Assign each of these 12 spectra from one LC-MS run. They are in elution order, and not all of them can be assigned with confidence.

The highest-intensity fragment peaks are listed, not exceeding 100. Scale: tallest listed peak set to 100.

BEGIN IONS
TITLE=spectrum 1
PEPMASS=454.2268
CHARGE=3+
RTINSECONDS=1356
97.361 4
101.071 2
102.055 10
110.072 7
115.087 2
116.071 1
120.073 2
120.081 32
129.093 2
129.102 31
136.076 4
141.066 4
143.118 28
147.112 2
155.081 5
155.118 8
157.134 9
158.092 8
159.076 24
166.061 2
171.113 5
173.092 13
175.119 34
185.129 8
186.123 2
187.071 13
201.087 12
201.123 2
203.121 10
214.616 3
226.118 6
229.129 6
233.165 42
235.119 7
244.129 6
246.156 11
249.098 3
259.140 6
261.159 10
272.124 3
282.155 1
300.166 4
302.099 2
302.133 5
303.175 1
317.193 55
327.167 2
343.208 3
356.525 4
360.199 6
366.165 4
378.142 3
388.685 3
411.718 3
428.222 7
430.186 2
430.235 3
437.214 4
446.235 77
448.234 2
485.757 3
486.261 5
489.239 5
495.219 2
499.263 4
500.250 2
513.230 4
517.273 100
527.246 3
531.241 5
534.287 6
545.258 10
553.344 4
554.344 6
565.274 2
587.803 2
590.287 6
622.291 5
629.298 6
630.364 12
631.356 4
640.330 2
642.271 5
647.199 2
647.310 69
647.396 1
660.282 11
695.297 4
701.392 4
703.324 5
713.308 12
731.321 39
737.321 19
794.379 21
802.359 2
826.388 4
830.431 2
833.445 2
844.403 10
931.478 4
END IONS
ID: DADKTEALAEAAR
Est. probability: 99%
Peak identities: [(175.12, "y1"), (246.16, "y2"), (317.19, "y3"), (446.24, "y4"), (517.27, "y5"), (259.14, "y5 2+"), (630.36, "y6"), (701.39, "y7"), (830.43, "y8"), (931.48, "y9"), (587.80, "y11 2+"), (187.07, "b2"), (302.10, "b3"), (531.24, "b5"), (660.28, "b6"), (731.32, "b7"), (366.17, "b7 2+"), (844.40, "b8"), (158.09, "y1-NH3"), (229.13, "y2-NH3"), (300.17, "y3-NH3"), (428.22, "y4-H2O"), (214.62, "y4-H2O 2+"), (499.26, "y5-H2O"), (500.25, "y5-NH3"), (513.23, "b5-H2O"), (642.27, "b6-H2O"), (713.31, "b7-H2O"), (826.39, "b8-H2O"), (159.08, "a2"), (703.32, "a7"), (157.13, "int. AL-CO"), (173.09, "int. EA-CO"), (185.13, "int. AL"), (201.09, "int. EA"), (244.13, "int. DK"), (272.12, "int. AEA"), (302.13, "int. TEA"), (102.06, "imm(E)")]
Likely interfering peptide: LFGTEGQR [z=2] - b2 261.16, y2 303.18, y3 360.20, y4 489.24, y5 590.29, y6 647.31, y7 794.38

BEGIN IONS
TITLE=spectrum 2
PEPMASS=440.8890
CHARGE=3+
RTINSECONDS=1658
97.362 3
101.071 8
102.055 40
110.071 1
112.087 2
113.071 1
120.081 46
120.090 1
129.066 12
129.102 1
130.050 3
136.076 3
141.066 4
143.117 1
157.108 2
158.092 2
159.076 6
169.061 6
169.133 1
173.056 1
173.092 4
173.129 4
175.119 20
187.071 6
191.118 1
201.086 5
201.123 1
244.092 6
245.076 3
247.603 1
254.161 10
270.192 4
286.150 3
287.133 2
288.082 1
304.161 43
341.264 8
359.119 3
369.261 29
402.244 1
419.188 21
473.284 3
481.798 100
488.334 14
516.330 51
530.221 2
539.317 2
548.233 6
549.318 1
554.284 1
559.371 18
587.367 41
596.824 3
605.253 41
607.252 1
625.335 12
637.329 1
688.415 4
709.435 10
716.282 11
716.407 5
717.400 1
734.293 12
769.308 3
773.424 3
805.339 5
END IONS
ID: RIVFAEGEDER
Est. probability: 80%
Next best: RLVFAEGEDER 20%
I/L variants: identical fragment masses.
Peak identities (best match): [(175.12, "y1"), (304.16, "y2"), (419.19, "y3"), (548.23, "y4"), (605.25, "y5"), (734.29, "y6"), (805.34, "y7"), (270.19, "b2"), (369.26, "b3"), (516.33, "b4"), (587.37, "b5"), (716.41, "b6"), (773.42, "b7"), (157.11, "y1-H2O"), (158.09, "y1-NH3"), (286.15, "y2-H2O"), (287.13, "y2-NH3"), (530.22, "y4-H2O"), (716.28, "y6-H2O"), (341.26, "a3"), (488.33, "a4"), (559.37, "a5"), (688.42, "a6"), (159.08, "int. EG-CO"), (169.06, "int. EG-H2O"), (173.09, "int. AE-CO"), (187.07, "int. EG"), (201.09, "int. AE"), (245.08, "int. ED"), (102.06, "imm(E)"), (112.09, "imm(R-NH3)"), (120.08, "imm(F)")]

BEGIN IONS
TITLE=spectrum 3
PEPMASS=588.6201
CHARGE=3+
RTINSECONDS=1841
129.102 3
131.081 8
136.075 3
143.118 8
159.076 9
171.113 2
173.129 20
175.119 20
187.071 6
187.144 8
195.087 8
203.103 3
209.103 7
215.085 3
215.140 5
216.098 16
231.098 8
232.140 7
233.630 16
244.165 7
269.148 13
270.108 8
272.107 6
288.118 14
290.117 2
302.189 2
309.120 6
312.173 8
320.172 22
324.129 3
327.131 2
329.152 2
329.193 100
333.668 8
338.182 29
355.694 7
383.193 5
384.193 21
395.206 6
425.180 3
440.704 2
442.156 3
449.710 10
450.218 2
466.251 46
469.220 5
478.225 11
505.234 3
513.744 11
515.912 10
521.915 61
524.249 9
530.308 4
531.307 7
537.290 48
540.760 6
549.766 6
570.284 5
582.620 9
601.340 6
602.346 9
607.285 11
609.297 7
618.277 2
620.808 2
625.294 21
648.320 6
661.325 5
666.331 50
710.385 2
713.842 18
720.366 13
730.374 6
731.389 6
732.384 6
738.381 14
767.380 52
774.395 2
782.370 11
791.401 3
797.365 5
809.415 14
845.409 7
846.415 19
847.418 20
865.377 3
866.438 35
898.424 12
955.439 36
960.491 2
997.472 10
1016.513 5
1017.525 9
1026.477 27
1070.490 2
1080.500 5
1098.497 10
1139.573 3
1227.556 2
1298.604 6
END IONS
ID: SLHGETIAGMTEAHPGR
Est. probability: 99%
Peak identities: [(175.12, "y1"), (232.14, "y2"), (329.19, "y3"), (466.25, "y4"), (233.63, "y4 2+"), (537.29, "y5"), (269.15, "y5 2+"), (666.33, "y6"), (333.67, "y6 2+"), (767.38, "y7"), (384.19, "y7 2+"), (898.42, "y8"), (449.71, "y8 2+"), (955.44, "y9"), (478.23, "y9 2+"), (1026.48, "y10"), (513.74, "y10 2+"), (570.28, "y11 2+"), (620.81, "y12 2+"), (713.84, "y14 2+"), (782.37, "y15 2+"), (521.92, "y15 3+"), (338.18, "b3"), (395.21, "b4"), (524.25, "b5"), (625.29, "b6"), (738.38, "b7"), (809.42, "b8"), (866.44, "b9"), (997.47, "b10"), (549.77, "b11 2+"), (1227.56, "b12"), (1298.60, "b13"), (648.32, "y6-H2O"), (440.70, "y8-H2O 2+"), (469.22, "y9-H2O 2+"), (505.23, "y10-NH3 2+"), (320.17, "b3-H2O"), (607.29, "b6-H2O"), (720.37, "b7-H2O"), (791.40, "b8-H2O"), (540.76, "b11-H2O 2+"), (173.13, "a2"), (710.39, "a7"), (582.62, "precursor-H2O 3+"), (187.07, "int. GE"), (187.14, "int. TI-CO"), (195.09, "int. HG"), (203.10, "int. ET-CO"), (209.10, "int. AH"), (215.14, "int. TI"), (231.10, "int. ET"), (270.11, "int. GET-H2O"), (272.11, "int. GMT-H2O"), (288.12, "int. GET"), (290.12, "int. GMT"), (324.13, "int. HGE"), (425.18, "int. HGET")]
Likely interfering peptide: SAGLDEAGNALR [z=2] - b2 159.08, b3 216.10, y5 530.31, y6 601.34, y8 845.41

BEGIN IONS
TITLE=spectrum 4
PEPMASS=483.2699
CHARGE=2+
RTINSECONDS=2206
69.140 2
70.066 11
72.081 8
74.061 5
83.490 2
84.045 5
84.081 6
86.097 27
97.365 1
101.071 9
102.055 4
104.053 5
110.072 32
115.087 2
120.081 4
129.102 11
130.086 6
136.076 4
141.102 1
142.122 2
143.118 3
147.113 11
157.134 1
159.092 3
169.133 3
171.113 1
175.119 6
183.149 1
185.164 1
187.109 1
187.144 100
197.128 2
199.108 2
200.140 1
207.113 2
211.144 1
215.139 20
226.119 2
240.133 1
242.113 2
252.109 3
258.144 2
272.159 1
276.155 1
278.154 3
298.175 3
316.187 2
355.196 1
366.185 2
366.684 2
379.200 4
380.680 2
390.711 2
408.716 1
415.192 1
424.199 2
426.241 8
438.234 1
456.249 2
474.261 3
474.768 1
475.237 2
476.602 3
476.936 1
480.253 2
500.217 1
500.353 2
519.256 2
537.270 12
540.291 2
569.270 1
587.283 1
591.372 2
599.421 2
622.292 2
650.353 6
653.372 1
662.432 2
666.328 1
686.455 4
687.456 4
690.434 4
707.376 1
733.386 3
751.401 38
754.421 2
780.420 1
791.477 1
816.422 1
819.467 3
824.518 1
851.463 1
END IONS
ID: TITLGTTMK
Est. probability: 99%
Peak identities: [(147.11, "y1"), (278.15, "y2"), (379.20, "y3"), (480.25, "y4"), (537.27, "y5"), (650.35, "y6"), (751.40, "y7"), (215.14, "b2"), (316.19, "b3"), (129.10, "y1-H2O"), (130.09, "y1-NH3"), (519.26, "y5-H2O"), (733.39, "y7-H2O"), (197.13, "b2-H2O"), (298.18, "b3-H2O"), (74.06, "a1"), (187.14, "a2"), (474.26, "precursor-H2O 2+"), (143.12, "int. LG-CO"), (171.11, "int. LG"), (272.16, "int. TLG"), (84.08, "imm(K-NH3)"), (86.10, "imm(L/I)"), (104.05, "imm(M)")]

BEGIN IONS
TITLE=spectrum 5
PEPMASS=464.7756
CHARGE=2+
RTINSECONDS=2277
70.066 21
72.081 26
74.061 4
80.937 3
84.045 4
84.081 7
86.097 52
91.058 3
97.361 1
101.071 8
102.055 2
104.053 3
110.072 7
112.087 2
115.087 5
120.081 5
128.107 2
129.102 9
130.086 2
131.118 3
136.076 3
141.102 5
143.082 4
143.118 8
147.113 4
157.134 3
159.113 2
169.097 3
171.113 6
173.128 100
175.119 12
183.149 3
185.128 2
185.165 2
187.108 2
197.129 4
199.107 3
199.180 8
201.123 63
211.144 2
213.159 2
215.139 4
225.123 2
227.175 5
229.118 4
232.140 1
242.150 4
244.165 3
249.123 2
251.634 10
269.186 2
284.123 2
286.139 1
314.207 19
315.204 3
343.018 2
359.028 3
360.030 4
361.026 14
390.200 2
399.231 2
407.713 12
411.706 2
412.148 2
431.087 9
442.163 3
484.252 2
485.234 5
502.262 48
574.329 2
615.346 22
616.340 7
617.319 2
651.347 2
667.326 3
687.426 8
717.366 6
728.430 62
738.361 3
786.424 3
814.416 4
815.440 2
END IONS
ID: TVLLPTER
Est. probability: 98%
Peak identities: [(175.12, "y1"), (502.26, "y4"), (251.63, "y4 2+"), (615.35, "y5"), (728.43, "y6"), (201.12, "b2"), (314.21, "b3"), (484.25, "y4-H2O"), (485.23, "y4-NH3"), (74.06, "a1"), (173.13, "a2"), (171.11, "int. PT-CO"), (183.15, "int. LP-CO"), (185.17, "int. VL-CO"), (199.11, "int. PT"), (199.18, "int. LL-CO"), (211.14, "int. LP"), (213.16, "int. VL"), (227.18, "int. LL"), (70.07, "imm(P)"), (72.08, "imm(V)"), (84.05, "imm(E-H2O)"), (86.10, "imm(L/I)"), (102.06, "imm(E)"), (112.09, "imm(R-NH3)")]

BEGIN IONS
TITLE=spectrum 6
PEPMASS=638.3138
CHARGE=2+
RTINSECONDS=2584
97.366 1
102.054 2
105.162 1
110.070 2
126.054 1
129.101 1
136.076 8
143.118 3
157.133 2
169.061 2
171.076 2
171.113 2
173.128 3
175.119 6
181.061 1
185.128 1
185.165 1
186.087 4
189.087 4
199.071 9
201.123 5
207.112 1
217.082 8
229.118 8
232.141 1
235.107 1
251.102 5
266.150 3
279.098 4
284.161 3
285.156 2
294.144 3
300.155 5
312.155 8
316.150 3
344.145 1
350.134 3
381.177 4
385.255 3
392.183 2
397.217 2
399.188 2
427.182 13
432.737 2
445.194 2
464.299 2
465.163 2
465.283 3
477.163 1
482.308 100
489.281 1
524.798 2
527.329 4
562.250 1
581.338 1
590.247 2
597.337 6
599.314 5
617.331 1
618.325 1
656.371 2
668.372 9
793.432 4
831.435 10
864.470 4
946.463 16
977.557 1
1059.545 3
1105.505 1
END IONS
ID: ESIDYADPPLR
Est. probability: 99%
Peak identities: [(175.12, "y1"), (385.26, "y3"), (482.31, "y4"), (597.34, "y5"), (668.37, "y6"), (831.44, "y7"), (946.46, "y8"), (1059.55, "y9"), (217.08, "b2"), (445.19, "b4"), (464.30, "y4-H2O"), (465.28, "y4-NH3"), (199.07, "b2-H2O"), (312.16, "b3-H2O"), (427.18, "b4-H2O"), (590.25, "b5-H2O"), (102.05, "a1"), (189.09, "a2"), (173.13, "int. SI-CO"), (201.12, "int. SI"), (207.11, "int. YA-CO"), (229.12, "int. ID"), (235.11, "int. YA"), (251.10, "int. DY-CO"), (279.10, "int. DY"), (316.15, "int. SID"), (350.13, "int. DYA"), (381.18, "int. ADPP"), (392.18, "int. IDY"), (465.16, "int. DYAD"), (136.08, "imm(Y)")]

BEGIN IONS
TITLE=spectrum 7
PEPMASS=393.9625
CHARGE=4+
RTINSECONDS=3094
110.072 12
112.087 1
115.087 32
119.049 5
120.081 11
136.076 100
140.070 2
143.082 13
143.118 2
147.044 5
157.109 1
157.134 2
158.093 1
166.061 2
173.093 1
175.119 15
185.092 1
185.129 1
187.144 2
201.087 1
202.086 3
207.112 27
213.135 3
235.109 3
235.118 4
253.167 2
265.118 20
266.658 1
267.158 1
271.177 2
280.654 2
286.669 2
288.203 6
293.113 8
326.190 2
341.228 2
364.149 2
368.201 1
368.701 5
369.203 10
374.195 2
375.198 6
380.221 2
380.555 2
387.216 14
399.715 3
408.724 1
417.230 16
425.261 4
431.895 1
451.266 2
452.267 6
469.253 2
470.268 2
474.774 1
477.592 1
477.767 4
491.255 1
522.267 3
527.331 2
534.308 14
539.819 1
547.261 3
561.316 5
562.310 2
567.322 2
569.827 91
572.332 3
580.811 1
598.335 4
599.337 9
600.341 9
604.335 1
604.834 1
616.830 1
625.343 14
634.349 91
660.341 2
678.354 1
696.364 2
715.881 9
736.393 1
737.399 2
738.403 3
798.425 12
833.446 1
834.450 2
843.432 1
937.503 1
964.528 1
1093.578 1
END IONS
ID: AAYEALRPEFHLR
Est. probability: 99%
Peak identities: [(175.12, "y1"), (288.20, "y2"), (425.26, "y3"), (213.14, "y3 2+"), (572.33, "y4"), (286.67, "y4 2+"), (798.43, "y6"), (399.72, "y6 2+"), (477.77, "y7 2+"), (534.31, "y8 2+"), (569.83, "y9 2+"), (380.22, "y9 3+"), (634.35, "y10 2+"), (715.88, "y11 2+"), (477.59, "y11 3+"), (143.08, "b2"), (157.11, "y1-H2O"), (158.09, "y1-NH3"), (271.18, "y2-NH3"), (937.50, "y7-NH3"), (469.25, "y7-NH3 2+"), (561.32, "y9-NH3 2+"), (625.34, "y10-H2O 2+"), (115.09, "a2"), (157.13, "int. AL-CO"), (173.09, "int. EA-CO"), (185.13, "int. AL"), (201.09, "int. EA"), (207.11, "int. AY-CO"), (235.11, "int. AY"), (265.12, "int. YE-CO"), (293.11, "int. YE"), (341.23, "int. ALR"), (364.15, "int. AYE"), (110.07, "imm(H)"), (112.09, "imm(R-NH3)"), (120.08, "imm(F)"), (136.08, "imm(Y)"), (380.56, "y9 3+ isotope")]

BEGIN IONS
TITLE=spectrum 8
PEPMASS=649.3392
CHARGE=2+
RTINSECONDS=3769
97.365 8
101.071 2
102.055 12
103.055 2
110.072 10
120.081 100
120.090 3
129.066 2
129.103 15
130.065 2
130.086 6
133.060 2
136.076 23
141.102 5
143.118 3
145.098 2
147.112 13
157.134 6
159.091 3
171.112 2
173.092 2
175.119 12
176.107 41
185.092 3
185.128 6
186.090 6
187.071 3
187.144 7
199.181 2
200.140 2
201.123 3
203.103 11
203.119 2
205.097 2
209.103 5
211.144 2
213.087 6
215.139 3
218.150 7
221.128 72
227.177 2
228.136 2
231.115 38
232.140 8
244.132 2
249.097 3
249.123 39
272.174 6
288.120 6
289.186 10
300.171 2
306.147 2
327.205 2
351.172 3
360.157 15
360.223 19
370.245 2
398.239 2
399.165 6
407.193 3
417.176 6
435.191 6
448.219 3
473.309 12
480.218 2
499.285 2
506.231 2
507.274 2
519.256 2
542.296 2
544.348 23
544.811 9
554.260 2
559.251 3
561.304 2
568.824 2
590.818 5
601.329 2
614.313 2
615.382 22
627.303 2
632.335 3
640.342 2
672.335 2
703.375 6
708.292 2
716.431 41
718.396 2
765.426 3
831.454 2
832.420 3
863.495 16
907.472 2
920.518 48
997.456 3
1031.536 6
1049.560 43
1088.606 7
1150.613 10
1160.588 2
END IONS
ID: FTEGFTAALAAAK
Est. probability: 90%
Peak identities: [(147.11, "y1"), (218.15, "y2"), (289.19, "y3"), (360.22, "y4"), (473.31, "y5"), (544.35, "y6"), (615.38, "y7"), (716.43, "y8"), (863.50, "y9"), (920.52, "y10"), (1049.56, "y11"), (1150.61, "y12"), (249.12, "b2"), (435.19, "b4"), (129.10, "y1-H2O"), (130.09, "y1-NH3"), (200.14, "y2-H2O"), (201.12, "y2-NH3"), (231.12, "b2-H2O"), (360.16, "b3-H2O"), (417.18, "b4-H2O"), (221.13, "a2"), (407.19, "a4"), (640.34, "precursor-H2O 2+"), (145.10, "int. TA-CO"), (157.13, "int. AL-CO"), (173.09, "int. TA"), (185.13, "int. AL"), (187.07, "int. EG"), (205.10, "int. GF"), (288.12, "int. TEG"), (306.15, "int. GFT"), (327.21, "int. AALA"), (102.06, "imm(E)"), (120.08, "imm(F)")]

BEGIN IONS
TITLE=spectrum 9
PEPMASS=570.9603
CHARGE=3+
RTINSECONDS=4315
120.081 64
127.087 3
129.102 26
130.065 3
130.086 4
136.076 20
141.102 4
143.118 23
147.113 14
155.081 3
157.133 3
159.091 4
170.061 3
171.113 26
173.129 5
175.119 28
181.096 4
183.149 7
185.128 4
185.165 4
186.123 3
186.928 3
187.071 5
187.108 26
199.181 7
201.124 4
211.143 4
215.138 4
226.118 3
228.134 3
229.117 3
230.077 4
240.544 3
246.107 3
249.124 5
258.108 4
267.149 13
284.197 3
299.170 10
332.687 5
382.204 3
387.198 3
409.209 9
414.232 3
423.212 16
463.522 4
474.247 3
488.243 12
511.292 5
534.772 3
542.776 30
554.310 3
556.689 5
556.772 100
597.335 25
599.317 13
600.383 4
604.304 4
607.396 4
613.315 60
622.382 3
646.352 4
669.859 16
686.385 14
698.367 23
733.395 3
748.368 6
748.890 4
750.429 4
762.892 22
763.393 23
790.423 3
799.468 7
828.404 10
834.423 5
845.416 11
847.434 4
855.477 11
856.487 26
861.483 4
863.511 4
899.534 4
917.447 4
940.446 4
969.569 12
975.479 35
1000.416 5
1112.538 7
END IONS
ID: RGHATGTFFHLIGEAP
Est. probability: 90%
Peak identities: [(187.11, "y2"), (828.40, "b8"), (975.48, "b9"), (488.24, "b9 2+"), (1112.54, "b10"), (556.77, "b10 2+"), (613.32, "b11 2+"), (669.86, "b12 2+"), (698.37, "b13 2+"), (762.89, "b14 2+"), (604.30, "b11-H2O 2+"), (258.11, "int. GEA"), (284.20, "int. LIG"), (120.08, "imm(F)"), (763.39, "b14 2+ isotope")]

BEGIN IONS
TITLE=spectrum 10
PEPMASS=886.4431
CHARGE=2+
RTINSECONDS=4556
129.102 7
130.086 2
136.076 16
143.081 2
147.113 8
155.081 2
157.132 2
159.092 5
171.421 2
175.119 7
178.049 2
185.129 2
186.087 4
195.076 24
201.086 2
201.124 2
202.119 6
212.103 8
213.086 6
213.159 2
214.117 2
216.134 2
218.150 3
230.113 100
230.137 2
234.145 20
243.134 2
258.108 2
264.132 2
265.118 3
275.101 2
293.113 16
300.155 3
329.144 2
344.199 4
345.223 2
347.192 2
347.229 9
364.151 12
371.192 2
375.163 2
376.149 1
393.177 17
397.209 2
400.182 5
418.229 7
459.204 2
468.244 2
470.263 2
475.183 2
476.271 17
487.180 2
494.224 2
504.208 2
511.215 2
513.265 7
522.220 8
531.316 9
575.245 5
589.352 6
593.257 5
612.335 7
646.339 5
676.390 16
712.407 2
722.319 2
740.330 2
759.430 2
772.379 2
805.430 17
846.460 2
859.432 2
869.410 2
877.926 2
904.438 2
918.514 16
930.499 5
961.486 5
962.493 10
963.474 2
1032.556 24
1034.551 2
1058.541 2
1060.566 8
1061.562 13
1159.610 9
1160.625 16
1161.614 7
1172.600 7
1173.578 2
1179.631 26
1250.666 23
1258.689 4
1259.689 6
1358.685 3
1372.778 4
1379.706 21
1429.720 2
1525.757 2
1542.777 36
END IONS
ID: TQYEAFNLESIEISK
Est. probability: 99%
Peak identities: [(147.11, "y1"), (234.15, "y2"), (347.23, "y3"), (476.27, "y4"), (589.35, "y5"), (676.39, "y6"), (805.43, "y7"), (918.51, "y8"), (1032.56, "y9"), (1179.63, "y10"), (1250.67, "y11"), (1379.71, "y12"), (1542.78, "y13"), (230.11, "b2"), (393.18, "b3"), (522.22, "b4"), (593.26, "b5"), (740.33, "b6"), (129.10, "y1-H2O"), (130.09, "y1-NH3"), (216.13, "y2-H2O"), (1161.61, "y10-H2O"), (212.10, "b2-H2O"), (213.09, "b2-NH3"), (375.16, "b3-H2O"), (376.15, "b3-NH3"), (504.21, "b4-H2O"), (575.25, "b5-H2O"), (722.32, "b6-H2O"), (202.12, "a2"), (494.22, "a4"), (877.93, "precursor-NH3 2+"), (201.09, "int. EA"), (201.12, "int. SI"), (243.13, "int. LE"), (265.12, "int. YE-CO"), (275.10, "int. YE-H2O"), (293.11, "int. YE"), (364.15, "int. YEA"), (511.22, "int. YEAF"), (136.08, "imm(Y)")]

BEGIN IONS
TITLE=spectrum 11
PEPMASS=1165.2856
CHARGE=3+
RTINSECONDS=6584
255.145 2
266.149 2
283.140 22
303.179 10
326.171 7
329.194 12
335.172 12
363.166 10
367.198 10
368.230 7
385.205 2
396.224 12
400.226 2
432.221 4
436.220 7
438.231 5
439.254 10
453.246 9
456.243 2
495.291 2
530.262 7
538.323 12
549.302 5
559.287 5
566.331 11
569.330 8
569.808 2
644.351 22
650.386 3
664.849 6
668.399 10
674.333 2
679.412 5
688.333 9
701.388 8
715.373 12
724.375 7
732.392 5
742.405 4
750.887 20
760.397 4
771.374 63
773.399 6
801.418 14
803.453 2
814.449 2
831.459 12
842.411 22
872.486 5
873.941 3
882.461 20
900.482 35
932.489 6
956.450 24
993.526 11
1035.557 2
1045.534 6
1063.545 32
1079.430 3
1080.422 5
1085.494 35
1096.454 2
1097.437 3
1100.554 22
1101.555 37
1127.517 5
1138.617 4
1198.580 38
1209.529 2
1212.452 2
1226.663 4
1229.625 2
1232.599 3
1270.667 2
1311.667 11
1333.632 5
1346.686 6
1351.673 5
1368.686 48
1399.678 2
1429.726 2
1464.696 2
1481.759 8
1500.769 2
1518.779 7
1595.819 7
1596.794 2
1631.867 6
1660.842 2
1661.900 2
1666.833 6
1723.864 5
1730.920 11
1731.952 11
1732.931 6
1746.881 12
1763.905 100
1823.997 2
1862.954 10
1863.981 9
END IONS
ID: ASGFPVELVYPSVTAIVPANIGIIENAPNQEGAR
Est. probability: 99%
Peak identities: [(303.18, "y3"), (432.22, "y4"), (674.33, "y6"), (771.37, "y7"), (842.41, "y8"), (956.45, "y9"), (1085.49, "y10"), (1198.58, "y11"), (1311.67, "y12"), (1368.69, "y13"), (1481.76, "y14"), (1595.82, "y15"), (1666.83, "y16"), (1763.91, "y17"), (882.46, "y17 2+"), (1862.95, "y18"), (363.17, "b4"), (559.29, "b6"), (688.33, "b7"), (801.42, "b8"), (900.48, "b9"), (1063.55, "b10"), (1346.69, "b13"), (1518.78, "b15"), (1631.87, "b16"), (1730.92, "b17"), (1351.67, "y13-NH3"), (732.39, "y14-H2O 2+"), (1746.88, "y17-NH3"), (873.94, "y17-NH3 2+"), (1045.53, "b10-H2O"), (1229.63, "b12-H2O"), (1429.73, "b14-H2O"), (1500.77, "b15-H2O"), (335.17, "a4"), (872.49, "a9"), (1035.56, "a10"), (283.14, "int. PAN"), (326.17, "int. PVE"), (385.21, "int. PSVT"), (396.22, "int. PANI"), (439.25, "int. PVEL"), (453.25, "int. PANIG"), (456.24, "int. PSVTA"), (538.32, "int. PVELV"), (566.33, "int. PANIGI"), (569.33, "int. PSVTAI"), (701.39, "int. PVELVY")]

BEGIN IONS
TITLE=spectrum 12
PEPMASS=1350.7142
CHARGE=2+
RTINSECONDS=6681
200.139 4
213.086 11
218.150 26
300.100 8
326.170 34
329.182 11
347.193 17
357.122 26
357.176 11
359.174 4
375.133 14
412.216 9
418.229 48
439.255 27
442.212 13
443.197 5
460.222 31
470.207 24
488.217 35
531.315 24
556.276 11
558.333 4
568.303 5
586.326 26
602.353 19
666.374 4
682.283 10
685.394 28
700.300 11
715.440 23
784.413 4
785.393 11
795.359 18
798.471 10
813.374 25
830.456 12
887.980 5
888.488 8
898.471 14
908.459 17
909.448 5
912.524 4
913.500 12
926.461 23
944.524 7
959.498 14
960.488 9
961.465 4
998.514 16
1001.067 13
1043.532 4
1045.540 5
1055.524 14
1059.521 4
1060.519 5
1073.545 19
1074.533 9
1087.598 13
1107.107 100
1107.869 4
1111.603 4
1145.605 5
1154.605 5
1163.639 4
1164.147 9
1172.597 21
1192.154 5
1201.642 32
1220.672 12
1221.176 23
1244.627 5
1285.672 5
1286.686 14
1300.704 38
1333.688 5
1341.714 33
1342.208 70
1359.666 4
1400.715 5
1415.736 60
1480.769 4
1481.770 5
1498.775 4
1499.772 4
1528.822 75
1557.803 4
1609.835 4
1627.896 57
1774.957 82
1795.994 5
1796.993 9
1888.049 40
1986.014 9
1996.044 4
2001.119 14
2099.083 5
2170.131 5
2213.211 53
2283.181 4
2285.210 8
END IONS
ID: EMGGLPDLLFVIDVNKEDLAIAEAK
Est. probability: 99%
Peak identities: [(218.15, "y2"), (347.19, "y3"), (418.23, "y4"), (531.32, "y5"), (602.35, "y6"), (715.44, "y7"), (830.46, "y8"), (959.50, "y9"), (1087.60, "y10"), (1201.64, "y11"), (1300.70, "y12"), (1415.74, "y13"), (1528.82, "y14"), (1627.90, "y15"), (1774.96, "y16"), (887.98, "y16 2+"), (1888.05, "y17"), (944.52, "y17 2+"), (2001.12, "y18"), (1001.07, "y18 2+"), (2213.21, "y20"), (1107.11, "y20 2+"), (1163.64, "y21 2+"), (1192.15, "y22 2+"), (1220.67, "y23 2+"), (375.13, "b4"), (488.22, "b5"), (700.30, "b7"), (813.37, "b8"), (926.46, "b9"), (1073.55, "b10"), (1172.60, "b11"), (1285.67, "b12"), (1400.72, "b13"), (1499.77, "b14"), (1986.01, "b18"), (2099.08, "b19"), (2170.13, "b20"), (2283.18, "b21"), (200.14, "y2-H2O"), (329.18, "y3-H2O"), (300.10, "b3-H2O"), (357.12, "b4-H2O"), (470.21, "b5-H2O"), (682.28, "b7-H2O"), (795.36, "b8-H2O"), (908.46, "b9-H2O"), (1055.52, "b10-H2O"), (1154.61, "b11-H2O"), (1481.77, "b14-H2O"), (460.22, "a5"), (898.47, "a9"), (1045.54, "a10"), (1341.71, "precursor-H2O 2+"), (1342.21, "precursor-NH3 2+"), (213.09, "int. PD"), (326.17, "int. LPD"), (359.17, "int. MGGL"), (439.26, "int. LPDL"), (586.33, "int. PDLLF"), (685.39, "int. PDLLFV"), (888.49, "y16 2+ isotope"), (1164.15, "y21 2+ isotope"), (1221.18, "y23 2+ isotope")]

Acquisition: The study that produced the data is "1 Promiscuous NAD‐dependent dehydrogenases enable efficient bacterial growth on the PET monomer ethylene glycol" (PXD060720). The sample was obtained from Paracoccus denitrificans SD1. Sample details: material: cells. Protease: trypsin. Spectra were acquired by HCD fragmentation; the instrument was Orbitrap Exploris 480.